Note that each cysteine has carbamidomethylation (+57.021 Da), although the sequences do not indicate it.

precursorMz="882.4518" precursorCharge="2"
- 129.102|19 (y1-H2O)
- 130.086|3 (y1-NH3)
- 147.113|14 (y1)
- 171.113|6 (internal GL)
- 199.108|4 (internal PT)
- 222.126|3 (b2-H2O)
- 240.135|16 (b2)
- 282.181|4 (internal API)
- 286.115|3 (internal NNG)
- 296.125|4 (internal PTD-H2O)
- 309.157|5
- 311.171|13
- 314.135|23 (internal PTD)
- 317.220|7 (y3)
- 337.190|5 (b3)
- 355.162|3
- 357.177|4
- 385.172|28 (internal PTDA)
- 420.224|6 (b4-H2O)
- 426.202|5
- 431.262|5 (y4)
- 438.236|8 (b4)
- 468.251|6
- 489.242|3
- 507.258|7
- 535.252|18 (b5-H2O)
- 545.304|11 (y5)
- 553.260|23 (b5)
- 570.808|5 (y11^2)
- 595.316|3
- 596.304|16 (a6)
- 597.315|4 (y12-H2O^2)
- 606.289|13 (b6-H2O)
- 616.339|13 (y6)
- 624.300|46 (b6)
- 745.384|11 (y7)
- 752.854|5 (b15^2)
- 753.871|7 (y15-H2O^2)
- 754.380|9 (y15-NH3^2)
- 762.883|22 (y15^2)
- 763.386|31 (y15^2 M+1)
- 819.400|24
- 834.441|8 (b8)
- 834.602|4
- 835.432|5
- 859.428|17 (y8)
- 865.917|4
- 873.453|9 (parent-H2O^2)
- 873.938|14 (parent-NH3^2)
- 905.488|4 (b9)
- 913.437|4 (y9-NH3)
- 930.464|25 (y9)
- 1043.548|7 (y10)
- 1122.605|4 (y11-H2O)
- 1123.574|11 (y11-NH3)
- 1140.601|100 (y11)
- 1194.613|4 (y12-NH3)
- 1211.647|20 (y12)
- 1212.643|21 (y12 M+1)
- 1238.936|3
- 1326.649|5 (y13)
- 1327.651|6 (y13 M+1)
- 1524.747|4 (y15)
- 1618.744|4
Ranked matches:
* [Gln->pyro-Glu]-QKPTDAPIANEANNGLK (confidence 99%)
Modified residues: cyclisation to pyroglutamate on the N-terminus
Molecular formula: C75H122N22O27
Precursor error: +2.3 ppm
Explained intensity: 87%
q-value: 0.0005
Protein's organism: Burkholderia thailandensis
Stretches of unproven order: Q1-K2

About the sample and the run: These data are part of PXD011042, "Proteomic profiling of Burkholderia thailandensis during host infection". Species in the dataset: Homo sapiens and Burkholderia thailandensis. Experimental condition: extract: total lysate (input); fraction: gel band 9. The sample was digested using trypsin. Spectrometer: Q Exactive.